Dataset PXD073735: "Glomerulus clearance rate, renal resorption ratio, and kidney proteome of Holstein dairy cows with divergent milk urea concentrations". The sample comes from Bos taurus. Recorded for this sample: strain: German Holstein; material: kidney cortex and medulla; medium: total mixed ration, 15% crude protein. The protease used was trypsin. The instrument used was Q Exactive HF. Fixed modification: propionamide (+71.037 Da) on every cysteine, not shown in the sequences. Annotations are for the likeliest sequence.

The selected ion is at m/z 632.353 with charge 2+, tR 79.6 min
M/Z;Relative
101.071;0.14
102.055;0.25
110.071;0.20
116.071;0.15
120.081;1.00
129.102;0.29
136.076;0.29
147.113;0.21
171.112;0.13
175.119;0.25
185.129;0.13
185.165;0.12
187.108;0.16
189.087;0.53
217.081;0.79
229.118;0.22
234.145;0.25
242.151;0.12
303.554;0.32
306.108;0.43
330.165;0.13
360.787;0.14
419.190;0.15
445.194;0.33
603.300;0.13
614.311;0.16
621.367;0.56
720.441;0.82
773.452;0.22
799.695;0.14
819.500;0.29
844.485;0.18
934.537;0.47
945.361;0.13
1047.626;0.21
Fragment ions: immonium E 102.055 | immonium Y 136.076 | int(VA) 171.112 | y1 175.119 | a2 189.087 | b2 217.081 | int(LD) 229.118 | b3 330.165 | b4 445.194 | y5 621.367 | y6 720.441 | y7 819.500 | y8 934.537 | y9 1047.626
Best hit: SELDVVAYVLR, 99%
Matched intensity: 53% | Bond coverage: 6 of 10 | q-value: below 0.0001 | Taxon: Bos taurus | Order taken from the database: S1-E2, A7-L10